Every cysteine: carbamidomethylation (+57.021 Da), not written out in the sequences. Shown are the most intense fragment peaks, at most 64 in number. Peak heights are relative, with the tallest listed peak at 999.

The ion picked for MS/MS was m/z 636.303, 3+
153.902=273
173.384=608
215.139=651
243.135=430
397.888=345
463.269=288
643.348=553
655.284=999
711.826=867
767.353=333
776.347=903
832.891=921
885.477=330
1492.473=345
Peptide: EIIEIDQEFHDHPER
Match confidence: fairly confident
Mods: none
Calculated mass: 1905.8857 Da
Matched intensity: 61%
Source protein: Tyrosine--tRNA ligase (tyrS1, A0A0D8FRA5)
Location: 275-289
Observed mass: 1905.887 Da
Order not shown by the fragments: E1-I2, D6-R15
Peak annotations:
215.139 a2
243.135 b2
655.284 y10^2+
711.826 y11^2+
776.347 y12^2+
832.891 y13^2+

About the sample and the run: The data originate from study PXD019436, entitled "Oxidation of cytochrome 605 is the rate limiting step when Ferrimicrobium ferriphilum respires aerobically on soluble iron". Organism of origin: Ferrimicrobium acidiphilum DSM 19497. Experimental condition: strain: DSM 19497; material: cells. The peptides come from proteins digested with trypsin. Run on Orbitrap Fusion, fragmented with HCD.